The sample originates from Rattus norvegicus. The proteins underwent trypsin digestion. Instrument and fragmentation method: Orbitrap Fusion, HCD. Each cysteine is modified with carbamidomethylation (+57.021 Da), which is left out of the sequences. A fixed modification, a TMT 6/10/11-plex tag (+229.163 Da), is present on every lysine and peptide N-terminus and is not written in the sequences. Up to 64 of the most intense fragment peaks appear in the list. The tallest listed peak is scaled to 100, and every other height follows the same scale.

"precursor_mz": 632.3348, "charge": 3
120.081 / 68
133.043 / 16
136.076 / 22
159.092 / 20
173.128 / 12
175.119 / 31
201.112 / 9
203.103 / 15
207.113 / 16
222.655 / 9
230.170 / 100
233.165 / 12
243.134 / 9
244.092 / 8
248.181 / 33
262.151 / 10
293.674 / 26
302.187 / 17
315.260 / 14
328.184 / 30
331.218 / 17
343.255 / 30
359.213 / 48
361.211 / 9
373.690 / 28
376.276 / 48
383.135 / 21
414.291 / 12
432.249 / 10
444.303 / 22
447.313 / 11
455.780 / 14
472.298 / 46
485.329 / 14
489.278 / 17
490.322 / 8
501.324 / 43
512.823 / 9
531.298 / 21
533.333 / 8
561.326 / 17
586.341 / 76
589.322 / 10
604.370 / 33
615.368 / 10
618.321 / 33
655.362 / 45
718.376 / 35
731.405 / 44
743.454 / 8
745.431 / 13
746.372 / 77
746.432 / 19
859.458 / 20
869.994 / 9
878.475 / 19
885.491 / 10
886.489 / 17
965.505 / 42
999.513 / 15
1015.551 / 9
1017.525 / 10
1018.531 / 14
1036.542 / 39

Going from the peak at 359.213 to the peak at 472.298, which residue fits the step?
Difference 113.085, in line with leucine or isoleucine (L/I) (residue mass 113.084).

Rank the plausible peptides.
{"EINCLASFLENLSR": 0.99}

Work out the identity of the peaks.
imm. F = 120.081 | imm. C(cam) = 133.043 | y1 = 175.119 | intact tag = 230.170 | internal LE = 243.134 | internal EN = 244.092 | y2 = 262.151 | a1 = 331.218 | b1 = 359.213 | a2 = 444.303 | b2 = 472.298 | y4 = 489.278 | b3 = 586.341 | y5 = 618.321 | a4 = 718.376 | y6 = 731.405 | b4 = 746.372 | b5 = 859.458 | y7 = 878.475 | y8 = 965.505 | b7-H2O = 999.513 | b7 = 1017.525 | y9-H2O = 1018.531 | y9 = 1036.542

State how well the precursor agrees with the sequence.
The theoretical m/z is 632.3347, which gives an error of +0.2 ppm.

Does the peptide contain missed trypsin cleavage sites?
No missed sites.

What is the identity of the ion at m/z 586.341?
That's b3 at m/z 586.341, in other words the first 3 residues (EIN), charge 1+.

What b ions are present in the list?
b1, b2, b3, b4, b5 and b7.